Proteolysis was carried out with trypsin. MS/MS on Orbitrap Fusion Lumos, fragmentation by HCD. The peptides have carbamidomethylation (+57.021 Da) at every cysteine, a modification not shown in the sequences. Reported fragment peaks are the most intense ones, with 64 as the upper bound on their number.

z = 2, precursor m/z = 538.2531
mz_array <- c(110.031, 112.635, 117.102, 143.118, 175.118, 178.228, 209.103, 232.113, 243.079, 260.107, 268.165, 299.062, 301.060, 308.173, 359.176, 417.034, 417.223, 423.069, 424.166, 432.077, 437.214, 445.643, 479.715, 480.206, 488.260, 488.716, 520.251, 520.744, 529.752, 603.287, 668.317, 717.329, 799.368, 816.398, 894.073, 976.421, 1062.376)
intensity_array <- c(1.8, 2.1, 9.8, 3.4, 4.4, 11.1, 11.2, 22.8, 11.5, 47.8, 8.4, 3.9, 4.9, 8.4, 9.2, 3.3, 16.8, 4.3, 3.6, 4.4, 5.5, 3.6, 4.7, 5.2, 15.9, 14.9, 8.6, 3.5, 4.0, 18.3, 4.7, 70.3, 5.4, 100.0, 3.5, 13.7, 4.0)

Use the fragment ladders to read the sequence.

Given a precursor m/z of 538.2531 and a charge of 2+, the neutral mass equals 1074.492 Da.

Stepping through the y ions from the C-terminus, beginning from water plus a proton (19.018):
y1 175.118: +156.100 = R
y? 417.223: +242.105 = tentatively N + Q, order unknown
y? 488.260: +71.037 = A
y? 603.287: +115.027 = D
y? 717.329: +114.042 = N
y? 816.398: +99.069 = V
y? 976.421: +160.023 = C(+57.02)
The whole peptide (MH+) lies 99.08 above the last y ion, matching V

Take a proton (1.007) as the start and read the b series from the N-terminus:
b2 260.107: +259.100 = tentatively C(+57.02) + V, or M + Q, order unknown
b3 359.176: +99.069 = V

So far the sequence reads VCVNDA[242.105]R, with masses in place of the unread parts.

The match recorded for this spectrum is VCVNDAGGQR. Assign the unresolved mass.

GGQ accounts for the 242.105 gap (calc. 242.102).
The peptide's calculated mass is 1074.488 Da.

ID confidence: 99%
Fragment assignments: {"175.118": "y1", "417.223": "y4", "488.260": "y5", "603.287": "y6", "717.329": "y7", "816.398": "y8", "976.421": "y9", "488.716": "y9^2", "260.107": "b2", "359.176": "b3", "799.368": "y8-NH3", "479.715": "y9-H2O^2", "480.206": "y9-NH3^2", "232.113": "a2"}